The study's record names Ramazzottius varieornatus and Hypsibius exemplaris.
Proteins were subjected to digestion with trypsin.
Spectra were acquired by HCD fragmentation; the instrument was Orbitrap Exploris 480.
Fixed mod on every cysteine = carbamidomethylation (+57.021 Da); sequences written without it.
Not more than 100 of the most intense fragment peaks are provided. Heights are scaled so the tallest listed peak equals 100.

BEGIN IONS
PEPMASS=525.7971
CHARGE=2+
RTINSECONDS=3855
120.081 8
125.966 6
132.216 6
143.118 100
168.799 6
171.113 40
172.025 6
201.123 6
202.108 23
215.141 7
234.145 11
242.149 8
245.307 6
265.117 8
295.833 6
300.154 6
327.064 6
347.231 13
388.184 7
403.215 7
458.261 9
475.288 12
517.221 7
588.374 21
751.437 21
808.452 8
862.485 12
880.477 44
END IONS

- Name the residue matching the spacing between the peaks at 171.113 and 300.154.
  The distance between the peaks is 129.041, which fits the residue mass of glutamate (E), 129.043.

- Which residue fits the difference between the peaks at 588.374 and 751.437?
  Taking the difference yields 163.063, in agreement with tyrosine (Y), residue mass 163.063.

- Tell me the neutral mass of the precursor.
  The neutral mass is 1049.580 Da, from (m/z − 1.00728) × 2.

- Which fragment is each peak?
    143.118 a2
  880.477 y7
  171.113 b2
  751.437 y6
  588.374 y5
  347.231 y3
  475.288 y4
  234.145 y2
  458.261 y4-NH3
  242.149 LQ internal
  300.154 b3
  201.123 LS internal

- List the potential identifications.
  AVEYLQLSK
Assignment confidence: 0.99

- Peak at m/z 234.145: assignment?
  Peak m/z 234.145 -> y2: the last 2 residues (SK), charge 1+.

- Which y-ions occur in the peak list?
  y2, y3, y4, y5, y6 and y7.